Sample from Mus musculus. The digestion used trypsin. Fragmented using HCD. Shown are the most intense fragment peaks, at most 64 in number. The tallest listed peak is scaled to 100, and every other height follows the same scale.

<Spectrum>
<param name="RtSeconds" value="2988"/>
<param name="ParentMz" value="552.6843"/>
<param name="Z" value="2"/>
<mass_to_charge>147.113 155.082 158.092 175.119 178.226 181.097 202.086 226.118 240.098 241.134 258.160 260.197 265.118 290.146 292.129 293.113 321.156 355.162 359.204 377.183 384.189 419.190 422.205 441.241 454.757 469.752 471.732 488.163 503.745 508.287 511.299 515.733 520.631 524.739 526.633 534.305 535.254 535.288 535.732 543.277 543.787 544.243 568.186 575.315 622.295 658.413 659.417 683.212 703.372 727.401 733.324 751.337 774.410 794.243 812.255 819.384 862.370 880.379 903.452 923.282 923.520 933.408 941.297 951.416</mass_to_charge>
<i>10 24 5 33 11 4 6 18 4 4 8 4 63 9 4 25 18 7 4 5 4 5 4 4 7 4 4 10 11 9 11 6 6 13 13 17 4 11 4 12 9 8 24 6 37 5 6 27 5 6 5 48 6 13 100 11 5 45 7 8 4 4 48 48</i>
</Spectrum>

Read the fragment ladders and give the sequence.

Precursor: m/z 552.6843; charge: 2+; neutral mass: 1103.354 Da.

y series | from C-terminus | start H2O + H+ (19.018):
y1 175.119: +156.101 = R
y2 290.146: +115.027 = D
y3 419.190: +129.044 = E
y4 568.186: +148.996 = C(+45.99)
y5 683.212: +115.026 = D
y6 812.255: +129.043 = E
y7 941.297: +129.042 = E
Last y -> MH+ (whole peptide): 163.06 = Y

For the matched peptide, YEEDC(mmts)EDR, the calculated mass is 1103.354 Da.

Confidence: 0.99
Fragment assignments: {"y1-NH3+": 158.092, "y1+": 175.119, "a2+": 265.118, "y2+": 290.146, "b2+": 293.113, "y3+": 419.190, "y4+": 568.186, "y5+": 683.212, "y6-H2O+": 794.243, "y6+": 812.255, "y7-H2O+": 923.282, "y7+": 941.297}
Probable co-eluting peptide: GPAEESSSWR (2+), giving b2+ 155.082, b3+ 226.118, b4+ 355.162, y5+ 622.295, y6+ 751.337, y7+ 880.379, y8+ 951.416